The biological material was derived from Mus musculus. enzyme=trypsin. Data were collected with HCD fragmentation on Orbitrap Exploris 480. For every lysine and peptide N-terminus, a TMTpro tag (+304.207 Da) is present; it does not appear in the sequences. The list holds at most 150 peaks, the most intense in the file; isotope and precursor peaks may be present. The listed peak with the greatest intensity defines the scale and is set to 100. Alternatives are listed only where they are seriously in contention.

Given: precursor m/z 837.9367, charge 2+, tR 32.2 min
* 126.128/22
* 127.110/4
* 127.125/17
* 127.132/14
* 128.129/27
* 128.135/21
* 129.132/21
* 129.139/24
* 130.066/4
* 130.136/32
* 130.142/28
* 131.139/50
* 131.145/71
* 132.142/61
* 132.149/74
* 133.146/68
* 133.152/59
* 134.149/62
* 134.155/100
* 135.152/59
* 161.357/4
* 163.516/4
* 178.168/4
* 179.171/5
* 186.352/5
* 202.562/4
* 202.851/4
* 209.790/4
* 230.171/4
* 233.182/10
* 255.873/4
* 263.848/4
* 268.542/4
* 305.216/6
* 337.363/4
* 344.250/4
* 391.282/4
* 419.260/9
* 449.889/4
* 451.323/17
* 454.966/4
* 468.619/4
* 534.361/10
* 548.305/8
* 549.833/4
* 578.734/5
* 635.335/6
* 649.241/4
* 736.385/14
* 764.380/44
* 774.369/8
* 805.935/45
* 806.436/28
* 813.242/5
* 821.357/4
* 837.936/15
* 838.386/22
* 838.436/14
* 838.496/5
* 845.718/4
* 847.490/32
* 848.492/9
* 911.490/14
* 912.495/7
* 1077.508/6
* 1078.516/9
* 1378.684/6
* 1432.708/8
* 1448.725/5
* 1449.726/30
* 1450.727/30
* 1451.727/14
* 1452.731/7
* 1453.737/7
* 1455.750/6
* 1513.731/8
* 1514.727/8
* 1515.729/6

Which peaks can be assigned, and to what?
451.323 → y1 +K
911.490 → y5
419.260 → b1 +N
548.305 → b2 +E
635.335 → b3 +S
764.380 → b4 +E
1077.508 → b7 +PSE
534.361 → y2-CH4SO
847.490 → y5-CH4SO
736.385 → a4
805.935 → precursor-CH4SO++
837.936 → precursor++
305.216 → whole tag
126.128 → reporter
127.125 → reporter
127.132 → reporter
128.129 → reporter
128.135 → reporter
129.132 → reporter
129.139 → reporter
130.136 → reporter
130.142 → reporter
131.139 → reporter
131.145 → reporter
132.142 → reporter
132.149 → reporter
133.146 → reporter
133.152 → reporter
134.149 → reporter
134.155 → reporter
135.152 → reporter
806.436 → precursor-CH4SO++ M+1
838.436 → precursor++ M+1
848.492 → y5-CH4SO M+1
912.495 → y5 M+1

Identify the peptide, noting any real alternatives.
NESEPSEM[Oxidation]K
Probability: 99%

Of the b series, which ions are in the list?
b1, b2, b3, b4 and b7.

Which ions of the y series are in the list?
y1 and y5.